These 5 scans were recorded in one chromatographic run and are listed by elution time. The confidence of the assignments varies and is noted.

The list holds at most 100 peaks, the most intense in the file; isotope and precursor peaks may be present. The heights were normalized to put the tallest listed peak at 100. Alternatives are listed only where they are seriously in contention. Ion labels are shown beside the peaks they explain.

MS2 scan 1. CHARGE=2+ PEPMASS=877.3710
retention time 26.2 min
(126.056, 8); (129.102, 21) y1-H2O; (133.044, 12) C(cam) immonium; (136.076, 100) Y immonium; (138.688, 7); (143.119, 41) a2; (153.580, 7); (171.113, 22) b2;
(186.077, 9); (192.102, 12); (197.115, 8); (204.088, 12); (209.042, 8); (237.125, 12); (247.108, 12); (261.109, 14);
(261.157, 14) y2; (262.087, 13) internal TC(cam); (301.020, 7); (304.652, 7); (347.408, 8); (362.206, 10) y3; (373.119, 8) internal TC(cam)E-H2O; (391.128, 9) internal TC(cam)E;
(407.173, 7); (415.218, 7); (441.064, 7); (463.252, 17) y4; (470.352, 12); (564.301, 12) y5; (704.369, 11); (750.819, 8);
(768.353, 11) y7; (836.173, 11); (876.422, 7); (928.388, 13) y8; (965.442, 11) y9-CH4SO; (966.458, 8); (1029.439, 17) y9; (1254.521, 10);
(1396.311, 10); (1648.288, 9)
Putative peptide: AVYTC(cam)ETC(cam)GM(ox)TTTNK with an M+1 precursor - 99%
Modifications: carbamidomethylation on C5, carbamidomethylation on C8 and oxidation on M10; Calculated monoisotopic mass: 1751.7165 Da; Order taken from the database: A1-V2, Y3-E6, G9-M10, N14-K15

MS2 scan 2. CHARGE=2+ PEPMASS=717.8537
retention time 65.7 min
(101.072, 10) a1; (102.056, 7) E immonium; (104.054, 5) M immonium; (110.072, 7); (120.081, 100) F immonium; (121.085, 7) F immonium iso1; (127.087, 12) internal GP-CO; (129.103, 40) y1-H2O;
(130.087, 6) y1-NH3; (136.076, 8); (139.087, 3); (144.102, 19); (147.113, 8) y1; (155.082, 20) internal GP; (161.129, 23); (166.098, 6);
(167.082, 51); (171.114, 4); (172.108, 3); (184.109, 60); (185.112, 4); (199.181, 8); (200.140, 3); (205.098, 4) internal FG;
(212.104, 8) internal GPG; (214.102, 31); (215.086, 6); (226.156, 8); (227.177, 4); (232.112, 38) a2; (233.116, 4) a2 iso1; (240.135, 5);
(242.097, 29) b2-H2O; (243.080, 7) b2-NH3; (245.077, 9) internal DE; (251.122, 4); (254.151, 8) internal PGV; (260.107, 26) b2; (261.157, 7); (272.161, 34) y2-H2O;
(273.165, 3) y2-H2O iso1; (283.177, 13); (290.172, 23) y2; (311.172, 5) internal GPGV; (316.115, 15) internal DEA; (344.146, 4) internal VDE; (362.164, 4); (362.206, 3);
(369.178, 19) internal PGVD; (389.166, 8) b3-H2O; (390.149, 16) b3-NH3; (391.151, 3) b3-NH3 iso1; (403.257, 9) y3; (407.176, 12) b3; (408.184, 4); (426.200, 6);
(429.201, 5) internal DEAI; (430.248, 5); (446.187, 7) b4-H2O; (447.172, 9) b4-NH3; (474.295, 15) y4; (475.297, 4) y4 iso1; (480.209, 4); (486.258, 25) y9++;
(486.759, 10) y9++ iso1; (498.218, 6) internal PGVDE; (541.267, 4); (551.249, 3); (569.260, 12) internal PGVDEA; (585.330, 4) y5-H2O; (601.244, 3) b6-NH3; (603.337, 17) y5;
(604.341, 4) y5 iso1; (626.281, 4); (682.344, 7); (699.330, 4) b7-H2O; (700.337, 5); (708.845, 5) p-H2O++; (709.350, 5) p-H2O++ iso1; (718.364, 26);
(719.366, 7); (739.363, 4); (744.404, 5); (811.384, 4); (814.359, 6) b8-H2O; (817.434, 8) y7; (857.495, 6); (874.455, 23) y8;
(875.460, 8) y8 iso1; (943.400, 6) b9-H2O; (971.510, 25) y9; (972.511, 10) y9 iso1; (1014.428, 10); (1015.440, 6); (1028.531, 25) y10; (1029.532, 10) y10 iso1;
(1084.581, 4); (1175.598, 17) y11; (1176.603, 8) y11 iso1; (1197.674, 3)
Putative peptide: QMFGPGVDEAIE(me)K - 90%
Modifications: methylation on E12; Calculated monoisotopic mass: 1433.6861 Da; Order taken from the database: Q1-M2, V7-D8

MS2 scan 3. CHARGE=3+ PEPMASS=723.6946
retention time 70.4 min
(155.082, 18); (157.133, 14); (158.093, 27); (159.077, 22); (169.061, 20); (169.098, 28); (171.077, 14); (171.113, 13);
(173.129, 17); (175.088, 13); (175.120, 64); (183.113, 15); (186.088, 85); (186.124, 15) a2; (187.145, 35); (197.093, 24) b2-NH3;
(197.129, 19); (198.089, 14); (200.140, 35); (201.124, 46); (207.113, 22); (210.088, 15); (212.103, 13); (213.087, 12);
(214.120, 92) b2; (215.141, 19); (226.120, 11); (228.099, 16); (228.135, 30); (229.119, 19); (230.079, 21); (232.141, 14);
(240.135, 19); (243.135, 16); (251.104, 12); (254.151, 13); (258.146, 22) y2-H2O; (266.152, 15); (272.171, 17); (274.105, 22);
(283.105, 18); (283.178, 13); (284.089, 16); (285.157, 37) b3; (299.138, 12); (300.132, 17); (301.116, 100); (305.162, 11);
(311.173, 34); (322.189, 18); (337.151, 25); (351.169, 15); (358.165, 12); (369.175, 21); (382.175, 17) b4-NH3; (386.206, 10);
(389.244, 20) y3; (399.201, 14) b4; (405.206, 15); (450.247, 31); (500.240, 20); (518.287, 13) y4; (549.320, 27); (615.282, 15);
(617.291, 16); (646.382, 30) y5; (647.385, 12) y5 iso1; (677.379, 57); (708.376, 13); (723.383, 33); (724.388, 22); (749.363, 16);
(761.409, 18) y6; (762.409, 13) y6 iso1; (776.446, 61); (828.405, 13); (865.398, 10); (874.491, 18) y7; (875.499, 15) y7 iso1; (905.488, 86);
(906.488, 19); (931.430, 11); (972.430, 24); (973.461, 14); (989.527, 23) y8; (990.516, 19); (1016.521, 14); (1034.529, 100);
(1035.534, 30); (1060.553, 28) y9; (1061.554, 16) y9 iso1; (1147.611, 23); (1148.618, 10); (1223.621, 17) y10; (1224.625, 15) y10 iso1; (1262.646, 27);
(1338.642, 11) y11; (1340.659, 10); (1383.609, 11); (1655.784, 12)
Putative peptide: VNANIGTSADYADIDKELEK with an M+3 precursor - 98%
Modifications: none; Calculated monoisotopic mass: 2165.0488 Da; Order taken from the database: V1-N2, I5-A9, L18-K20

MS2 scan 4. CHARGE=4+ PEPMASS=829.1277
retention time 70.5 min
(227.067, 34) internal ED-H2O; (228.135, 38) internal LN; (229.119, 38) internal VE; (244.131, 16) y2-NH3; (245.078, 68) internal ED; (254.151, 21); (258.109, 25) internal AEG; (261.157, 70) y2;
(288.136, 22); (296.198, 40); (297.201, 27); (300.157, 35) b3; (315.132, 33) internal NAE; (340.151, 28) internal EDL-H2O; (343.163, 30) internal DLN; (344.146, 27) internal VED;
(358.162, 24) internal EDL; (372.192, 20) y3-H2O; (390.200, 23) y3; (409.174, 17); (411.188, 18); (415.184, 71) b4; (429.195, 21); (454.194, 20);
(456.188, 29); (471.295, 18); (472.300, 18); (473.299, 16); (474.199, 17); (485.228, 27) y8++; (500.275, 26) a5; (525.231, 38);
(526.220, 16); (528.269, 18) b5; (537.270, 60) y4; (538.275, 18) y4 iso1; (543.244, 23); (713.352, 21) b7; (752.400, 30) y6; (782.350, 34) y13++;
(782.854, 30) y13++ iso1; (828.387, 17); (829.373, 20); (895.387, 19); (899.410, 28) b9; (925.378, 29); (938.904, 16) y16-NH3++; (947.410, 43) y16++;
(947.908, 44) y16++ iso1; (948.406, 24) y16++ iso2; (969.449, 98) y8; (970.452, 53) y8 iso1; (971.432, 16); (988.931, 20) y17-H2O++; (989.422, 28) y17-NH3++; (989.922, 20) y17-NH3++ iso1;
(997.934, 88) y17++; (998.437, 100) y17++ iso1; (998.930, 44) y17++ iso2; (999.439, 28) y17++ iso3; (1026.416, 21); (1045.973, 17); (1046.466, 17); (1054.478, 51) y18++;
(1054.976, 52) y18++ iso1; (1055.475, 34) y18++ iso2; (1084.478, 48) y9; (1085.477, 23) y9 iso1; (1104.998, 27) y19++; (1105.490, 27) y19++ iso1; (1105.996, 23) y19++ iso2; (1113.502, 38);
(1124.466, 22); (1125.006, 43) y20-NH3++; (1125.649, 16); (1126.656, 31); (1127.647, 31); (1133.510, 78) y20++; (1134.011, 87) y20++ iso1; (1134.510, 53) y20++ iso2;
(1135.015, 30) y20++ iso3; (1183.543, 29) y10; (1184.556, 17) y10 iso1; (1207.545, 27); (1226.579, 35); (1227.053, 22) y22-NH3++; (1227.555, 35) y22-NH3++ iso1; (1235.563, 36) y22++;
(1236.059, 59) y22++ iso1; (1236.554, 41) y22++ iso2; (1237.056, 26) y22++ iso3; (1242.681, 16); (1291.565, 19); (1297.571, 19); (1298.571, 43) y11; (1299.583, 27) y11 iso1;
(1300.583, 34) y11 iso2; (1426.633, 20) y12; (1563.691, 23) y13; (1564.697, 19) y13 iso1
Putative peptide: AVEDLNAEGFGTLTSQDHQDVDGC(cam)SKFENK with an M+2 precursor - 99%
Modifications: carbamidomethylation on C24; Calculated monoisotopic mass: 3310.4684 Da; Order taken from the database: A1-E3, N6-A7, S15-D17, G23-C24, S25-K26, N29-K30

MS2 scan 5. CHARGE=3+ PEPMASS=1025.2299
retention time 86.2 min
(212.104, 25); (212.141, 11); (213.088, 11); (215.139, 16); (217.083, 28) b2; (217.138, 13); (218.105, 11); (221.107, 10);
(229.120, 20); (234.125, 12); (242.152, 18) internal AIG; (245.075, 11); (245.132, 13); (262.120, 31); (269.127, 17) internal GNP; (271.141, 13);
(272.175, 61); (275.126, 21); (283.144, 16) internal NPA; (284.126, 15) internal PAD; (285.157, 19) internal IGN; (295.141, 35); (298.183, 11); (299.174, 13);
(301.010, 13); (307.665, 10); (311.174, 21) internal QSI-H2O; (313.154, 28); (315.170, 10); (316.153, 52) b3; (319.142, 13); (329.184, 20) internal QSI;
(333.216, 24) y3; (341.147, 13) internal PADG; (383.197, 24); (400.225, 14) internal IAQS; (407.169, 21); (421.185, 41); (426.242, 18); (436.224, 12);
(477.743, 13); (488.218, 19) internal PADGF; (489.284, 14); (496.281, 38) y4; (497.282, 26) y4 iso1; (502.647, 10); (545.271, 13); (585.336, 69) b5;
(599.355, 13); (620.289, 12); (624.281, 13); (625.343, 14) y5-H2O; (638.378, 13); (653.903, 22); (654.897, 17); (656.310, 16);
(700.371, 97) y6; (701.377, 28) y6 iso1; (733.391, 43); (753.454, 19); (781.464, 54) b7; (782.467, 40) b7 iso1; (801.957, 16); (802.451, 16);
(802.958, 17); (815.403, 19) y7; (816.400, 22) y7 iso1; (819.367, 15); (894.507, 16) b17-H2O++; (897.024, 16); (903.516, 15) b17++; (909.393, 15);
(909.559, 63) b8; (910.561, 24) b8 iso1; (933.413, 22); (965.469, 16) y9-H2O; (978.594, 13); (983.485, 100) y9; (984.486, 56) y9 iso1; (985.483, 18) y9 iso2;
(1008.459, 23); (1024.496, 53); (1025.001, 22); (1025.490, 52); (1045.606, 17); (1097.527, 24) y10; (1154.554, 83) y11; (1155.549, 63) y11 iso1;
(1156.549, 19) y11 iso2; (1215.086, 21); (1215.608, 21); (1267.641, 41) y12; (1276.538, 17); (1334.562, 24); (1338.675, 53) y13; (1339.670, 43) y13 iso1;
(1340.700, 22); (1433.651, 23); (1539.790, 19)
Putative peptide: TDVIRPVKPN(deam)TIAQSIAIGNPADGFYSVK with an M+1 precursor - 50% or TDVIRPVKPNTIAQ(deam)SIAIGNPADGFYSVK with an M+1 precursor - 25% or TDVIRPVKPNTIAQSIAIGNPADGFYSVK with an M+2 precursor - 15%
Either deamidation, or the instrument picked a heavier isotope.

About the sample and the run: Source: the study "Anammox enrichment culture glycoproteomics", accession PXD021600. Species listed for the study: Candidatus Kuenenia stuttgartensis and Candidatus Brocadia sapporoensis. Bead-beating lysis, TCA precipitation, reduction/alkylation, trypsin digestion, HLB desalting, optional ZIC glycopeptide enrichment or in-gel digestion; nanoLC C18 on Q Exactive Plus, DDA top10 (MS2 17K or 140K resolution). Experimental condition: material: enrichment culture biomass. Enzyme used for proteolysis: trypsin. Fragmented by HCD.